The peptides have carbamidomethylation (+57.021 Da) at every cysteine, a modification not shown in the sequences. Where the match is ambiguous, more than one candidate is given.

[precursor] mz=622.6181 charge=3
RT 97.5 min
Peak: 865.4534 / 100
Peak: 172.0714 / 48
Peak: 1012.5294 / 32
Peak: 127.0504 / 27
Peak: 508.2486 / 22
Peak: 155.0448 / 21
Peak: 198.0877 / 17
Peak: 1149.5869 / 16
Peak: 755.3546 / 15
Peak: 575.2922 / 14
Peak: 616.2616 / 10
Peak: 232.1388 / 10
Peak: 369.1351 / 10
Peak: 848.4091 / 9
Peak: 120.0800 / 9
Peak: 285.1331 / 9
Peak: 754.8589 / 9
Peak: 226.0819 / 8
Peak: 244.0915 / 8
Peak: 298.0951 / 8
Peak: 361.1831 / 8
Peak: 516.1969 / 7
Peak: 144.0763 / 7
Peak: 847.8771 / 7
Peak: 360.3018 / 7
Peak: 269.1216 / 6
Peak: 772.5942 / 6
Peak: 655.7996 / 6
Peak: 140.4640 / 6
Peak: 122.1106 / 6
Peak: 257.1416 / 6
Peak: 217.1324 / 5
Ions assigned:
* 232.1388 = y2 +GR
* 361.1831 = y3 +E
* 508.2486 = y4 +F
* 865.4534 = y7 +PFI
* 1012.5294 = y8 +F
* 1149.5869 = y9 +H
* 575.2922 = y9²⁺
* 754.8589 = y13²⁺
* 847.8771 = y15²⁺ +AD
* 172.0714 = b2 +GN
* 155.0448 = b2-NH3
* 226.0819 = b3-NH3
* 144.0763 = a2
* 244.0915 = internal ADG
* 285.1331 = internal HF
* 298.0951 = internal CH
* 369.1351 = internal ACH
* 516.1969 = internal ACHF
* 120.0800 = imm F
* 755.3546 = y13²⁺ 13C
Assignment: GNADGAACHFPFIFEGR
Reliability: 99%
Modified residues: only the fixed ones
Monoisotopic mass: 1864.8315 Da
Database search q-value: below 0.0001
From protein: Matrix metalloproteinase-9 (MMP9, P14780)
Measured neutral mass: 1864.832 Da

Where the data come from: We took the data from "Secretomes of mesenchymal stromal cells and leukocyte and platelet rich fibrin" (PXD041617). This one is from Homo sapiens. Recorded for this sample: material: L-PRF conditioned medium; extract: conditioned medium, 3 kDa ultrafiltration. The peptides come from proteins digested with trypsin. Spectra were recorded on LTQ Orbitrap Elite using HCD fragmentation.